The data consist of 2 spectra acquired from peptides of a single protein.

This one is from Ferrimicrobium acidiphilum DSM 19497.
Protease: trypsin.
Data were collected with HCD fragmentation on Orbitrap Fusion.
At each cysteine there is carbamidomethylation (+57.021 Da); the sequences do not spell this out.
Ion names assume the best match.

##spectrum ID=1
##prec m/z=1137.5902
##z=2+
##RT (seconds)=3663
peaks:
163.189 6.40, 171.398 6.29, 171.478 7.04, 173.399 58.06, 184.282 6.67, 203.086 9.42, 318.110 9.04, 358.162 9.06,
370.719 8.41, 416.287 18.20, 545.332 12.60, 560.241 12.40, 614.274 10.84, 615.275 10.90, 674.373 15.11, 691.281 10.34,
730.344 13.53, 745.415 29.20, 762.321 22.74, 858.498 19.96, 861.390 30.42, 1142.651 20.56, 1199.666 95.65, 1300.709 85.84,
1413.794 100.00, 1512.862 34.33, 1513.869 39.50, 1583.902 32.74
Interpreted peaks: 416.287 y4, 545.332 y5, 674.373 y6, 745.415 y7, 858.498 y8, 1142.651 y11, 1199.666 y12, 1300.709 y13, 1413.794 y14, 1512.862 y15, 1583.902 y16, 203.086 b2, 560.241 b5, 691.281 b6, 762.321 b7, 861.390 b8, 318.110 internal DMA, 358.162 internal LQ[Deamidated]D, 1513.869 y15 13C
Rank 1: AMLQ[Deamidated]DMAVLTGGQVIAEEVGLK
Probability: 0.95

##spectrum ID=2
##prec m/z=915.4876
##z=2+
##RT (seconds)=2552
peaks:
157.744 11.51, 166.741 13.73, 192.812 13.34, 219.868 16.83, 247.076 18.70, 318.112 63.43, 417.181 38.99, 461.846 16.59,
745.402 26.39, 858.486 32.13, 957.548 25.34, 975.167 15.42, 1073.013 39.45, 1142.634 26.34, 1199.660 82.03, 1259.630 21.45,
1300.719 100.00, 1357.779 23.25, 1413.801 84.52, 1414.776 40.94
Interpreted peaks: 745.402 y7, 858.486 y8, 957.548 y9, 1142.634 y11, 1199.660 y12, 1300.719 y13, 1413.801 y14, 247.076 b2, 318.112 b3, 417.181 b4
Rank 1: DMAVLTGGQVIAEEVGLK
Probability: 0.99

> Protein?
Chaperonin GroEL (groEL2, A0A0D8FX83).

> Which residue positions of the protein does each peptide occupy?
AMLQDMAVLTGGQVIAEEVGLK (285-306), DMAVLTGGQVIAEEVGLK (289-306).

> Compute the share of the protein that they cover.
covered=22; length=550 residues; coverage=4%